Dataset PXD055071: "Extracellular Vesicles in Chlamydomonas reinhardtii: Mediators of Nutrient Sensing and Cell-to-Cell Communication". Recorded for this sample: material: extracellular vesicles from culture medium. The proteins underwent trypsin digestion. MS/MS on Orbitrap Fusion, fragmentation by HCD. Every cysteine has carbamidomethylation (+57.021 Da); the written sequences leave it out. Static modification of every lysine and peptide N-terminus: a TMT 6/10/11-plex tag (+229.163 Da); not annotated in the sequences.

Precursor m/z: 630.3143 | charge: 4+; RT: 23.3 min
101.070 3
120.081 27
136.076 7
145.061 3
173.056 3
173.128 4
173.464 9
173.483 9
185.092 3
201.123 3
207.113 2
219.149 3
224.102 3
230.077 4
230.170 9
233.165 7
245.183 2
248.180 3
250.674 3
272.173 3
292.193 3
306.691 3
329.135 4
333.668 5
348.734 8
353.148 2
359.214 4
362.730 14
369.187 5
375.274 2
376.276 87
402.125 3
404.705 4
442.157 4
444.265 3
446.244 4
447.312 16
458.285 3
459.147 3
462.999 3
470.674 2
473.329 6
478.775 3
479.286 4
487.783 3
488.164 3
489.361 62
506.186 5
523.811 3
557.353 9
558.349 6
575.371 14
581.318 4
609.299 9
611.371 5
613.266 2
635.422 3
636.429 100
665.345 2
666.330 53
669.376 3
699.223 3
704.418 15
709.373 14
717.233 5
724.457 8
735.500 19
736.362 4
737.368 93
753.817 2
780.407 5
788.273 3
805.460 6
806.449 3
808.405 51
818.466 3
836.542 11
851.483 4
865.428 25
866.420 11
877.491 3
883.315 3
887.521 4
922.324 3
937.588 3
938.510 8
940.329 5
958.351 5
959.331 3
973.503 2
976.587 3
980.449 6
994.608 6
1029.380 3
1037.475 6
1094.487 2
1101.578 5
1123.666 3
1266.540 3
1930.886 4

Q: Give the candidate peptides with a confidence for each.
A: ESYGAAGN(deam)GGGDEEGTTVFIK
Posterior probability: 98%

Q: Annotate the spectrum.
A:
ion	m/z
imm(F)	120.081
imm(Y)	136.076
internal GN(deam)-CO	145.061
internal GN(deam)	173.056
internal TV-CO	173.128
internal TV	201.123
internal GN(deam)G	230.077
intact tag	230.170
y2^2	245.183
b1	359.214
y1	376.276
b2	446.244
y2	489.361
a3	581.318
b3	609.299
y3	636.429
b4	666.330
a5	709.373
y4	735.500
b5	737.368
a6	780.407
b6	808.405
y5	836.542
b7	865.428
y6	937.588
y7-H2O	976.587
b8	980.449
y7	994.608
b9	1037.475
b10	1094.487
y8	1123.666
b12	1266.540

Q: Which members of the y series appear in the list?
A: y1, y2, y3, y4, y5, y6, y7 and y8.

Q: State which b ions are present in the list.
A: b1, b2, b3, b4, b5, b6, b7, b8, b9, b10 and b12.